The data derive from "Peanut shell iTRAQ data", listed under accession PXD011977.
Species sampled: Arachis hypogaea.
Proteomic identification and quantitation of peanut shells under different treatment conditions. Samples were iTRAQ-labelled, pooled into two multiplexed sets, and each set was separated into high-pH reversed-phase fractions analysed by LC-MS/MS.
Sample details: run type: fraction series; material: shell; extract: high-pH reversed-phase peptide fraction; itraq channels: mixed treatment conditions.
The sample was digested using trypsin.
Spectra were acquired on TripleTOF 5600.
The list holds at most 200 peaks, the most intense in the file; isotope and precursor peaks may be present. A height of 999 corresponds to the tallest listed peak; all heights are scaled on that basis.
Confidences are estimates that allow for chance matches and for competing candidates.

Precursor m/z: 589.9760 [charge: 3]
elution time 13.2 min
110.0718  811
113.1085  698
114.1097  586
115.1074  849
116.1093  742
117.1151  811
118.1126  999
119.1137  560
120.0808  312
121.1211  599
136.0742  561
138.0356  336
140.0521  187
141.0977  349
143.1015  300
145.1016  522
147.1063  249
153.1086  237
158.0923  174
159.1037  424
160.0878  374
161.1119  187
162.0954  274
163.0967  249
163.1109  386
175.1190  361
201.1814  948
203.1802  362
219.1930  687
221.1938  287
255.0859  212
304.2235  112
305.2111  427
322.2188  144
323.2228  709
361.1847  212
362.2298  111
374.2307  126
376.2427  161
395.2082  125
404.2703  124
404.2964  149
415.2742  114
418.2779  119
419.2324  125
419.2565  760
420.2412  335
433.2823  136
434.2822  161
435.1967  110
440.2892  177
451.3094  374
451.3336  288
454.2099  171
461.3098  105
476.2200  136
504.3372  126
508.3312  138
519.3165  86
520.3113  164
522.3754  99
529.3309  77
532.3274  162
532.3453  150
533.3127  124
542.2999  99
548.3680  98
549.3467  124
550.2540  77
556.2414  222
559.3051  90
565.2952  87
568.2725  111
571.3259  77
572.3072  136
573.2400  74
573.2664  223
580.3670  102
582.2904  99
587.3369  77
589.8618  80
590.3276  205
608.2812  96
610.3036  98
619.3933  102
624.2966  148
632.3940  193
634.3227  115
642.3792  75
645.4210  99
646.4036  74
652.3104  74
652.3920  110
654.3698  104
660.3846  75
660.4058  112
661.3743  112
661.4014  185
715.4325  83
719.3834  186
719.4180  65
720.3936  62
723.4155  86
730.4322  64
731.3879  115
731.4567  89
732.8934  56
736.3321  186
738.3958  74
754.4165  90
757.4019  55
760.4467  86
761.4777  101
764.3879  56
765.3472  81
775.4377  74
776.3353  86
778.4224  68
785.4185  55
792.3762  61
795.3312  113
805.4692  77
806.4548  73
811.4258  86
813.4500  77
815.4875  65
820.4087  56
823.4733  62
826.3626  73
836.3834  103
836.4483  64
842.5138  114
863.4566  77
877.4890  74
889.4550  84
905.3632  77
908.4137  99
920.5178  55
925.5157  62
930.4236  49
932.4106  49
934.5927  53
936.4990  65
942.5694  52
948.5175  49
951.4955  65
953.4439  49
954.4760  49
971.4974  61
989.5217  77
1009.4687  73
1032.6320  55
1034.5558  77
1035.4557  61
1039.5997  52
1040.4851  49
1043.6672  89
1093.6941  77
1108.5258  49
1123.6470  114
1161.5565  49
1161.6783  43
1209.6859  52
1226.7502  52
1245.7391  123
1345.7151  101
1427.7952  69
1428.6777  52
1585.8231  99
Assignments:
  175.1190 y1
  361.1847 y3
  476.2200 y4
  573.2664 y5
  736.3321 y6
  908.4137 y8
  1009.4687 y9
  1108.5258 y10
  419.2565 b1
  532.3453 b2
  660.4058 b3
  158.0923 y1-17
  556.2414 y5-17
  642.3792 b3-18
  842.5138 b5-18
  504.3372 a2
  632.3940 a3
  136.0742 immonium Y
  113.1085 reporter
  114.1097 reporter
  115.1074 reporter
  116.1093 reporter
  117.1151 reporter
  118.1126 reporter
  119.1137 reporter
  121.1211 reporter
Best candidate: (itraq8)-NLQVTATYPDGQ(deam)R
Conf.: 98%
Modified residues: an iTRAQ 8-plex tag on the N-terminus and deamidation on Q12
Chemical formula: C69[13C]7H122N21[15N]O26
Theoretical neutral mass: 1766.9106 Da
Share of listed intensity explained: 32%
Order not fixed by the main ion series: A6-T7, G11-Q12